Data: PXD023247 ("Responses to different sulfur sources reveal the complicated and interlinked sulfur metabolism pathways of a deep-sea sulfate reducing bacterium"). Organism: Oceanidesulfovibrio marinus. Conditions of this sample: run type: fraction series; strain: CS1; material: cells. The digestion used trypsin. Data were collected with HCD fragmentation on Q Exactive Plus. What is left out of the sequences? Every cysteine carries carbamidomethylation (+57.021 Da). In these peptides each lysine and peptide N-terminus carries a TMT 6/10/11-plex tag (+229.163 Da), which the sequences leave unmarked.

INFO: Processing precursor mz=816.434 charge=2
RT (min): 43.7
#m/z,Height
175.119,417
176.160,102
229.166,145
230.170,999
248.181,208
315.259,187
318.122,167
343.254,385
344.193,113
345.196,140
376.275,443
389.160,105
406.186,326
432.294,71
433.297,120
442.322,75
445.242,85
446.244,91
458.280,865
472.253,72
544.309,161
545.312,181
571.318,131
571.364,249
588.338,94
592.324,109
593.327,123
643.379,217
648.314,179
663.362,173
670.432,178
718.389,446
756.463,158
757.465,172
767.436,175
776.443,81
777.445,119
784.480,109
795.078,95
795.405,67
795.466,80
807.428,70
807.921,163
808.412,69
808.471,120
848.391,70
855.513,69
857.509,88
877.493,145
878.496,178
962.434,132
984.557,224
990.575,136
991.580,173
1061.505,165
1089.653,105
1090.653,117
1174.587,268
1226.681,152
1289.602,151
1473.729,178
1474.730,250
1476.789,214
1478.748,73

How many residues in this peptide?
Peptide length = 12 residues.

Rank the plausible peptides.
LDIVNAELEACR - confident

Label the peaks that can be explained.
{"intact tag": 230.170, "b2": 458.280, "y1": 175.119, "b1": 343.254, "y3": 406.186, "y10": 1174.587, "b3": 571.364, "b7": 984.557, "a1": 315.259, "y5": 648.314, "b4": 670.432, "y2-NH3": 318.122, "y9": 1061.505, "precursor-NH3^2": 807.921, "b9": 1226.681, "y11": 1289.602, "y8": 962.434, "b5": 784.480, "y3-NH3": 389.160, "y7": 848.391, "precursor-H2O^2": 807.428, "b6": 855.513}

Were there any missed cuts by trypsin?
Count: 0.

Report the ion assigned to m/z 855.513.
The peak at m/z 855.513 is b6: the first 6 residues (LDIVNA), charge 1+.

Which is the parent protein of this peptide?
OmpA-like domain-containing protein (E8L03_17150, A0ABX6NK82), residues 53 to 64; number of other genes with the same peptide: 1.

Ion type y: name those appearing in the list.
y1, y3, y5, y7, y8, y9, y10 and y11.